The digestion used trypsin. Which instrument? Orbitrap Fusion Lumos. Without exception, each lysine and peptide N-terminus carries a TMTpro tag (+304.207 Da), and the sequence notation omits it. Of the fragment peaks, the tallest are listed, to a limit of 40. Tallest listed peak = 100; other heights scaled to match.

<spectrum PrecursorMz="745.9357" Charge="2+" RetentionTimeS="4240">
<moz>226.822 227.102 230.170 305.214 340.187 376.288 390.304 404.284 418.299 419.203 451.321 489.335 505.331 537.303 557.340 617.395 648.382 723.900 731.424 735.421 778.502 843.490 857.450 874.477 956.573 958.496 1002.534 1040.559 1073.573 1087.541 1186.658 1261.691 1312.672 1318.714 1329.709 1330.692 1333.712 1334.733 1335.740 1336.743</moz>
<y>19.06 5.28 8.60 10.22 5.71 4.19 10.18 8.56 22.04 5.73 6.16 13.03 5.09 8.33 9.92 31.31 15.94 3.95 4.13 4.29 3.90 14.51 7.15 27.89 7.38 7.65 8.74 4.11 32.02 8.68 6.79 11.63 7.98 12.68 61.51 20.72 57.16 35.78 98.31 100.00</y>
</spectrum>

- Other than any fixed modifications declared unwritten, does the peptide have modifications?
  No reportable modification.

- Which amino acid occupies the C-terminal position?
  The residue is arginine (R).

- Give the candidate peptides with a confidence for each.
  {"IAQPELVNFR": "high, 99%"}

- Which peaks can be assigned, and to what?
  305.214 (tag ion); 340.187 (int(PEL)); 390.304 (a1); 418.299 (b1); 419.203 (y3-NH3); 489.335 (b2); 617.395 (b3); 648.382 (y5); 843.490 (b5); 857.450 (y7-NH3); 874.477 (y7); 956.573 (b6); 1002.534 (y8); 1073.573 (y9)

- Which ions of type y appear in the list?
  y5, y7, y8 and y9.

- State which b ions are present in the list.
  b1, b2, b3, b5 and b6.

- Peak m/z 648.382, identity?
  Peak m/z 648.382 -> y5: the last 5 residues (LVNFR), charge 1+.

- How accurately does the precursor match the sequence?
  The calculated value is m/z 745.9362, and the resulting error is -0.6 ppm.